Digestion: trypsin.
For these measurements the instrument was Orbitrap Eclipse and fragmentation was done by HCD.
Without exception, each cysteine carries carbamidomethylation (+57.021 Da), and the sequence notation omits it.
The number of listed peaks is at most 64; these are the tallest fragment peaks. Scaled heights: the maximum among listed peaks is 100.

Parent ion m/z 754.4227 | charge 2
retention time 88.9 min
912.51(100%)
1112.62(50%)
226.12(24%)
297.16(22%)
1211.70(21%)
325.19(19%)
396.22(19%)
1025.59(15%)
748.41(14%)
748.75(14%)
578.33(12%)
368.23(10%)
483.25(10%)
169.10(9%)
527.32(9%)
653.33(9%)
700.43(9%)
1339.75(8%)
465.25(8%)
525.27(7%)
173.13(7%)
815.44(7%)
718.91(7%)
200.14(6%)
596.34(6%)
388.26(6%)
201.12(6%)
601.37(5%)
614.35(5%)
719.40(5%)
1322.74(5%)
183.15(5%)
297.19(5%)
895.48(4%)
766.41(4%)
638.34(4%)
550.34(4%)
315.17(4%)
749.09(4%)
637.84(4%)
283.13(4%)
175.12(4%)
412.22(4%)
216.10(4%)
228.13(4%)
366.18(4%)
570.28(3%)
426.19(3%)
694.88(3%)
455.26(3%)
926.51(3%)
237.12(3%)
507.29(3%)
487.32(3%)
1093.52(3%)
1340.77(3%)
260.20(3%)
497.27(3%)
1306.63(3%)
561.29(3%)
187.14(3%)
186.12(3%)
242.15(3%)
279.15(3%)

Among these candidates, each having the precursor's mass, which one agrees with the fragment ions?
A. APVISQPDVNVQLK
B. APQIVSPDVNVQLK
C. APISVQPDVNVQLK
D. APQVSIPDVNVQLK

APQVSIPDVNVQLK, listed as D.

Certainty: 0.99
Peaks accounted for:
y8	912.51
y10	1112.62
int PQ	226.12
b3	297.16
y11	1211.70
int PQV	325.19
b4	396.22
y9	1025.59
b6-H2O	578.33
a4	368.23
b5	483.25
b2	169.10
y6	700.43
y12	1339.75
b5-H2O	465.25
int PDVNV	525.27
int SI-CO	173.13
y13^2	718.91
int QV-CO	200.14
b6	596.34
y3	388.26
int SI	201.12
y5	601.37
y12-NH3	1322.74
y8-NH3	895.48
int QVS	315.17
int PQVS	412.22
int QV	228.13
int PDVN	426.19
a5	455.26
y4	487.32
y2	260.20
int QL	242.15
b3-H2O	279.15